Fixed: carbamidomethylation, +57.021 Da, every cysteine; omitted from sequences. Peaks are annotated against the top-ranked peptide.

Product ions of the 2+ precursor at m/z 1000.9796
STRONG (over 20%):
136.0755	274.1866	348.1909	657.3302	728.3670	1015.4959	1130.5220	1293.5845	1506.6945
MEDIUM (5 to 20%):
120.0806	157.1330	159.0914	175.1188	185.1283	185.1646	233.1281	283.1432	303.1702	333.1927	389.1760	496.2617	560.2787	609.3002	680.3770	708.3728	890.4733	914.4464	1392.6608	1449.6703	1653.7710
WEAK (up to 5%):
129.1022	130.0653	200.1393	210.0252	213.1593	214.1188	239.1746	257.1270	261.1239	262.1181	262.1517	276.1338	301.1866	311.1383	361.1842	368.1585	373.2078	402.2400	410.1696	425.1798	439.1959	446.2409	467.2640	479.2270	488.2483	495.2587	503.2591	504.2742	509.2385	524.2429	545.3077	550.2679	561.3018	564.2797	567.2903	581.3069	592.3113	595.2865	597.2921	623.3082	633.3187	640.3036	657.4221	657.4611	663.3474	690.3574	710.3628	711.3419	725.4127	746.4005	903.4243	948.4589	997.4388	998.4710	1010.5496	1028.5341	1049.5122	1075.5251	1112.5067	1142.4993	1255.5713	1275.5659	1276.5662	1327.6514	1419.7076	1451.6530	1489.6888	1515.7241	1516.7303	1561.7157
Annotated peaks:
175.1188	y1
274.1866	y2
503.2591	y5
560.2787	y6
657.3302	y7
728.3670	y8
914.4464	y9
1015.4959	y10
1130.5220	y11
1293.5845	y12
1392.6608	y13
1449.6703	y14
1506.6945	y15
1653.7710	y16
185.1283	b2
348.1909	b3
495.2587	b4
609.3002	b6
708.3728	b7
640.3036	y7-NH3
710.3628	y8-H2O
711.3419	y8-NH3
998.4710	y10-NH3
1112.5067	y11-H2O
1275.5659	y12-H2O
1276.5662	y12-NH3
690.3574	b7-H2O
1255.5713	b11-H2O
157.1330	a2
467.2640	a4
581.3069	a6
680.3770	a7
214.1188	int GGV
262.1181	int FGG
283.1432	int YF-CO
311.1383	int YF
361.1842	int FGGV
368.1585	int YFG
425.1798	int YFGG
120.0806	imm F
136.0755	imm Y
159.0914	imm W
Candidates, best first:
- ALYFGGVYDTWAPGGGDVR, confident
Chemical formula: C93H129N23O27
Error: +0.9 ppm
Cleavages seen: 15 of 18
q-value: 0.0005
From protein: Photosystem II CP43 reaction center protein (psbC, P56778)
Residues: 179-197
Neutral mass: 1999.945 Da

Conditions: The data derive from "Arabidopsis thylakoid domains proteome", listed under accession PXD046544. The biological source of the sample is Arabidopsis thaliana. The sample was digested using trypsin. Spectra from Q Exactive, fragmentation method HCD.